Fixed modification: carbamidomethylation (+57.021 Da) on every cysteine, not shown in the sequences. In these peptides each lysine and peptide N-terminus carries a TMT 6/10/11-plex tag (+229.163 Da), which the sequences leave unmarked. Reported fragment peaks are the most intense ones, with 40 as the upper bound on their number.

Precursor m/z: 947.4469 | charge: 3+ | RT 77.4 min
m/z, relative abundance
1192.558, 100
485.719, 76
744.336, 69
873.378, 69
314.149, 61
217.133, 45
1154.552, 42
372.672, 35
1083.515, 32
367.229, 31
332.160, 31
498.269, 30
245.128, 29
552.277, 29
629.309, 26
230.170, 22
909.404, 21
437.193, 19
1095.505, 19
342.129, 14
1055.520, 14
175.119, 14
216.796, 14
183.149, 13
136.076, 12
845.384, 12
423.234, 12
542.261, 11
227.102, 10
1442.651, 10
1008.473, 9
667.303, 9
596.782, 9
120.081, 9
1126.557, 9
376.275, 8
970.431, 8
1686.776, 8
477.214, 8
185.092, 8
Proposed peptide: HMMDEPLAPFSYPSVNQDEFTR [confident]
Elemental formula: C123[13C]4H187N30[15N]O39S2
Matched intensity: 96%
Bond coverage: 17 of 21
Precursor neutral mass: 2839.319 Da
Interpreted peaks:
mz,ion
175.119,y1 +R
423.234,y3 +FT
552.277,y4 +E
667.303,y5 +D
909.404,y7 +NQ
1008.473,y8 +V
1095.505,y9 +S
1192.558,y10 +P
596.782,y10^2
1442.651,y12 +SY
1686.776,y14 +PF
367.229,b1 +H
498.269,b2 +M
629.309,b3 +M
744.336,b4 +D
372.672,b4^2
873.378,b5 +E
437.193,b5^2
970.431,b6 +P
485.719,b6^2
1083.515,b7 +L
542.261,b7^2
1154.552,b8 +A
845.384,a5
1055.520,a7
1126.557,a8
185.092,internal PS
217.133,internal PF-CO
227.102,internal EP
245.128,internal PF
314.149,internal PFS-H2O
332.160,internal PFS
342.129,internal DEP
120.081,immonium F
136.076,immonium Y
230.170,intact tag

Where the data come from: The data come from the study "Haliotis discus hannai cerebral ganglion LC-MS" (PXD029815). Sampled organism(s): Haliotis discus hannai. Experimental condition: run type: fraction series; material: cerebral ganglion; time of day: 00:00 (group D) and 12:00 (group L) mixed in TMT set. Proteins were digested with trypsin. Data were collected with HCD fragmentation on LTQ FT.